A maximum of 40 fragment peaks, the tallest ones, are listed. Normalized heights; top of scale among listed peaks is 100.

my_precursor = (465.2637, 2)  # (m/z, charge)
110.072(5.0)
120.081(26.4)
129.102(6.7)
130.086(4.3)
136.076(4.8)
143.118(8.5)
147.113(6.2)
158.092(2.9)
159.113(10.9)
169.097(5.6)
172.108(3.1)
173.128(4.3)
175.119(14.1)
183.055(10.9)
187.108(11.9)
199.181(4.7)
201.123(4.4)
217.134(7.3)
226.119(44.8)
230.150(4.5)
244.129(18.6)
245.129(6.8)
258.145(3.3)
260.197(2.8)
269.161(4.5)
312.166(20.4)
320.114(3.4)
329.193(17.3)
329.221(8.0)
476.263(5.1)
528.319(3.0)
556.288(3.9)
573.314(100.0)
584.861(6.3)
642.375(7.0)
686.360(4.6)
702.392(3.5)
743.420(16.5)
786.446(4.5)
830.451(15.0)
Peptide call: VSGLPFPGR (99%)
Mass error: -0.2 ppm
Matched intensity: 74%
Bonds covered: 7 of 8
Precursor neutral mass: 928.513 Da
Order not fixed by the main ion series: P7-G8
Labelled peaks:
175.119  y1+
329.193  y3+
476.263  y4+
573.314  y5+
743.420  y7+
830.451  y8+
187.108  b2+
244.129  b3+
158.092  y1-NH3+
312.166  y3-NH3+
556.288  y5-NH3+
169.097  b2-H2O+
226.119  b3-H2O+
159.113  a2+
217.134  internal-PF-CO
245.129  internal-PF
258.145  internal-SGL
120.081  Imm-F

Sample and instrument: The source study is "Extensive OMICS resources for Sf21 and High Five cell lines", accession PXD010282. Species in the dataset: Spodoptera frugiperda and Trichoplusia ni. Sample conditions: strain: Sf21; material: cells; extract: tryptic peptides, high pH reversed-phase prefractionated; method: MaxQuant Andromeda peak list, HCD FTMS. Peptides were produced with trypsin as the protease. Fragments with a clear isotope pattern were recalculated as singly charged ions.